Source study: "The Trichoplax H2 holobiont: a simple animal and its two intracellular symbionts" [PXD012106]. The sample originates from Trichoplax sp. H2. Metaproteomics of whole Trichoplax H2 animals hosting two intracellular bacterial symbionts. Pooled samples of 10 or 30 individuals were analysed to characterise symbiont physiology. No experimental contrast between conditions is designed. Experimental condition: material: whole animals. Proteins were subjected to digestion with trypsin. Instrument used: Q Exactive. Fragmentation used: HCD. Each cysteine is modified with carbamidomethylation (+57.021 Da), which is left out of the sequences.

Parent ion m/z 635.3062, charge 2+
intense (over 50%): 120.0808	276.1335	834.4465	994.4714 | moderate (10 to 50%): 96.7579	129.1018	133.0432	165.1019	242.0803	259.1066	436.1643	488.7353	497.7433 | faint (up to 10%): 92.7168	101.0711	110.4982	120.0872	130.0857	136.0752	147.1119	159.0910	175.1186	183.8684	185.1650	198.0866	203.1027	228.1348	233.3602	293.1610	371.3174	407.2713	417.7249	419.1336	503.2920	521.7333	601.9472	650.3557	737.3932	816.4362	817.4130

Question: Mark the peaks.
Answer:
175.12,y1+ +R
503.29,y4+ +SQI
650.36,y5+ +F
737.39,y6+ +S
834.45,y7+ +P
417.72,y7++
994.47,y8+ +C
497.74,y8++
276.13,b2+ +FQ
436.16,b3+ +C
816.44,y7-H2O+
817.41,y7-NH3+
488.74,y8-H2O++
259.11,b2-NH3+
419.13,b3-NH3+
101.07,immonium Q
120.08,immonium F
133.04,immonium C(cam)

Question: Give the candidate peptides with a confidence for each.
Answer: FQCPSFSQIR - 99%